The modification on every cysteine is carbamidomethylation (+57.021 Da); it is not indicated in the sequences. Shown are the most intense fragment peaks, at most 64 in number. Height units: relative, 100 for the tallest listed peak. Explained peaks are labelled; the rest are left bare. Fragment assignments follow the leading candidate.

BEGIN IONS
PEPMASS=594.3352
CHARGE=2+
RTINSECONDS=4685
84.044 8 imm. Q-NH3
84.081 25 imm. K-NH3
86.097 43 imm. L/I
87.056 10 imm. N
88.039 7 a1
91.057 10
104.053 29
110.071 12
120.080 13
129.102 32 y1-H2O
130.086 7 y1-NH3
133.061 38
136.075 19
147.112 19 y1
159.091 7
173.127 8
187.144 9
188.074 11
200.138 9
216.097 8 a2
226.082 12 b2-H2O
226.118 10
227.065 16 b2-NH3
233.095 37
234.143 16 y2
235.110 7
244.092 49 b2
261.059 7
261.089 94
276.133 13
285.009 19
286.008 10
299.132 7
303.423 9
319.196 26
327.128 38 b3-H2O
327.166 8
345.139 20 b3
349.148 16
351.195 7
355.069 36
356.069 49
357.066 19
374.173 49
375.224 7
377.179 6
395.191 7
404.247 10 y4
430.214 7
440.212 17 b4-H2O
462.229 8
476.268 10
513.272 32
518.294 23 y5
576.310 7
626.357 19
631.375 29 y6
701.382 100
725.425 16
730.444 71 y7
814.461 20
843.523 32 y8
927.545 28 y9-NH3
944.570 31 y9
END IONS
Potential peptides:
1) DQTIVINGLSK (secure)
Precursor error: +0.1 ppm; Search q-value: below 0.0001; Taxon: Bacillus atrophaeus

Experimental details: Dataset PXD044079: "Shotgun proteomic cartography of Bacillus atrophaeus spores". Sample: Bacillus atrophaeus ATCC 9372. The sample: strain: ATCC 9372; material: spores; extract: SDS-PAGE single band, trypsin digest. enzyme=trypsin. Mass spectrometer used: Q Exactive HF.